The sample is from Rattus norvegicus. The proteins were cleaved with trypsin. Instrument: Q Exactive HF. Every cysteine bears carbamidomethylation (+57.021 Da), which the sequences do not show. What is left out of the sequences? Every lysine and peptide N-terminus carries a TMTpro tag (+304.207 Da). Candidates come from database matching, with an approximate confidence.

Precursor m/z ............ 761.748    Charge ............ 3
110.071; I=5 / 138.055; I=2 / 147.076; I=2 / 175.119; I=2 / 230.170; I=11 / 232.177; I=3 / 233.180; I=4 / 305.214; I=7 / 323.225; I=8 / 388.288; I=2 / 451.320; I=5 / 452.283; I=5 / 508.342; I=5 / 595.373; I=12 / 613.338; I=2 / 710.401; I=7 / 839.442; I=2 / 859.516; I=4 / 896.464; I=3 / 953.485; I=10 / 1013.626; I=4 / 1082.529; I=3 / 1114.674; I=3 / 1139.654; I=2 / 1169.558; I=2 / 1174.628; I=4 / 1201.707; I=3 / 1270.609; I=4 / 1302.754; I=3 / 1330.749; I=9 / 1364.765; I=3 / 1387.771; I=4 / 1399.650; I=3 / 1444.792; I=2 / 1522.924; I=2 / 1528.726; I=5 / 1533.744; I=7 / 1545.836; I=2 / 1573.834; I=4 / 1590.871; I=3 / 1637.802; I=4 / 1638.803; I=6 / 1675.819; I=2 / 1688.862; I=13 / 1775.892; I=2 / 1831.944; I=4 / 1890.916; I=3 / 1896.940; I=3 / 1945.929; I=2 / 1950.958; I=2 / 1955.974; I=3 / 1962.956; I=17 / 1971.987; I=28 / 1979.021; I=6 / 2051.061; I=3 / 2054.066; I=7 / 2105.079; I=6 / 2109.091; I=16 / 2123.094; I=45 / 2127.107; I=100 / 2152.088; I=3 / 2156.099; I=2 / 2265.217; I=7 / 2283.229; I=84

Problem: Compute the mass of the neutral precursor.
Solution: (m/z − 1.00728) × 3 = 2282.222 Da.

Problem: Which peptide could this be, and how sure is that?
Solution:
1. FKETSEGGEDSGK	99%

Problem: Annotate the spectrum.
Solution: 305.214 is cleaved tag, 451.320 is y1, 452.283 is b1, 508.342 is y2, 595.373 is y3, 710.401 is y4, 839.442 is y5, 896.464 is y6, 953.485 is y7, 1013.626 is b3, 1082.529 is y8, 1114.674 is b4, 1169.558 is y9, 1201.707 is b5, 1270.609 is y10, 1302.754 is a6, 1330.749 is b6, 1387.771 is b7, 1399.650 is y11, 1444.792 is b8, 1545.836 is a9, 1573.834 is b9, 1688.862 is b10, 1775.892 is b11, 1831.944 is y12, 2283.229 is precursor

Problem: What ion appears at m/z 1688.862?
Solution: The peak at m/z 1688.862 is assigned to b10, which represents the first 10 residues (FKETSEGGED), charge 1+.